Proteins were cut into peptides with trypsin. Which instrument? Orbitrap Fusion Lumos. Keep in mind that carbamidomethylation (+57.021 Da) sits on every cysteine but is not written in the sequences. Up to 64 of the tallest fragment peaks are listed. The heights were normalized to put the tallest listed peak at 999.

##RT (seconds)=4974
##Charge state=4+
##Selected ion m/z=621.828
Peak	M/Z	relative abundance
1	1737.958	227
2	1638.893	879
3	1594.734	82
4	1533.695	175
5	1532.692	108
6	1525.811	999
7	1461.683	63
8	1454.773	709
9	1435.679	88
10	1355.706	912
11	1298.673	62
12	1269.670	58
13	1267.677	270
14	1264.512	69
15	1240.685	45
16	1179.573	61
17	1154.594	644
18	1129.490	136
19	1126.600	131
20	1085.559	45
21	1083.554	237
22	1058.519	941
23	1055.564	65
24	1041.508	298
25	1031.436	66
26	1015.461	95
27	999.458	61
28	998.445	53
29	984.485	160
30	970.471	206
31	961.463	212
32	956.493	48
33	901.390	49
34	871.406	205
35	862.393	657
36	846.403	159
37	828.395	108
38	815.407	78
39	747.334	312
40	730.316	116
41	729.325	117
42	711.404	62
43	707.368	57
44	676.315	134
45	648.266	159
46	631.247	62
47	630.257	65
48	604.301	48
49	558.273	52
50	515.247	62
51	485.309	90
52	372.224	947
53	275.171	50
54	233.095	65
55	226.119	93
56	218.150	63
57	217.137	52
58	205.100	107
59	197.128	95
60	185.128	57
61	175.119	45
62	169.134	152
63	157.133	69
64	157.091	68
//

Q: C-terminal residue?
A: K, that is, lysine.

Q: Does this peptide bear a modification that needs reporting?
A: No, none.

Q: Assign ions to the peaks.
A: [(218.150, "y2 +AK"), (275.171, "y3 +G"), (372.224, "y4 +P"), (485.309, "y5 +I"), (711.404, "y7 +PE"), (1085.559, "y10 +PNY"), (1298.673, "y12 +GR"), (1355.706, "y13 +G"), (1454.773, "y14 +V"), (1525.811, "y15 +A"), (1638.893, "y16 +I"), (1737.958, "y17 +V"), (1126.600, "y22 2+"), (233.095, "b2 +TM"), (648.266, "b6"), (747.334, "b7 +V"), (846.403, "b8 +V"), (630.257, "b6-H2O"), (729.325, "b7-H2O"), (828.395, "b8-H2O"), (205.100, "a2"), (226.119, "int(PGA)")]

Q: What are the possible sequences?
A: {"TMTAENVVIAVGGRPNYPEIPGAK": 0.99}
Probably co-isolated: LAPVWDELGDK (2+), giving b2 185.128, y6 676.315, y7 862.393, y8 961.463, y9 1058.519